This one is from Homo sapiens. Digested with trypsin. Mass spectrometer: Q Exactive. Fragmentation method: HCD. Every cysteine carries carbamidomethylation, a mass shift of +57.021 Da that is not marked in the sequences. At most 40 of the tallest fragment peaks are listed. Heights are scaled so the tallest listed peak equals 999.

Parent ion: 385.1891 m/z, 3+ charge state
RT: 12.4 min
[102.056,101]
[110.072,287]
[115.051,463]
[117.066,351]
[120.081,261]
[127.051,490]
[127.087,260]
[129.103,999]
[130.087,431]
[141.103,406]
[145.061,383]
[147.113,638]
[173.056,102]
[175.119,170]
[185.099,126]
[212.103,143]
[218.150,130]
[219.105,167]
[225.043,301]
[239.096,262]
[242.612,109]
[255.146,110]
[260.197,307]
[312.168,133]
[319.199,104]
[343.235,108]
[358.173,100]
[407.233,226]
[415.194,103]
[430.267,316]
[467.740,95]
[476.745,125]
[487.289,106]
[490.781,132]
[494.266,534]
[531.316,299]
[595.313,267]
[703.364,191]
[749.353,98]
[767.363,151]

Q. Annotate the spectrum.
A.
| m/z | ion |
|---|---|
| 129.103 | y1-H2O |
| 147.113 | y1 |
| 494.266 | y4 |
| 127.051 | b2-H2O |
| 130.087 | y1-NH3 |
| 145.061 | b2 |
| 117.066 | a2 |
| 430.267 | y4-CH4SO |
| 260.197 | y2 |
| 531.316 | y5-CH4SO |
| 595.313 | y5 |
| 407.233 | y3 |
| 703.364 | y7-CH4SO |
| 767.363 | y7 |
| 185.099 | b3-H2O^2 |
| 343.235 | y3-CH4SO |
| 415.194 | int. K(gg)GD |
| 749.353 | y7-H2O |

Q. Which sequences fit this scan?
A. {"GSK(gg)GDTSM(ox)LK": "99%"}

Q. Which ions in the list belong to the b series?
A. b2.

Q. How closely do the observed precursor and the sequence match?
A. The expected m/z is 385.1888, making the error +0.9 ppm.

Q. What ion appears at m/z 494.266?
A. m/z 494.266, ion y4, the last 4 residues (SMLK), charge 1+.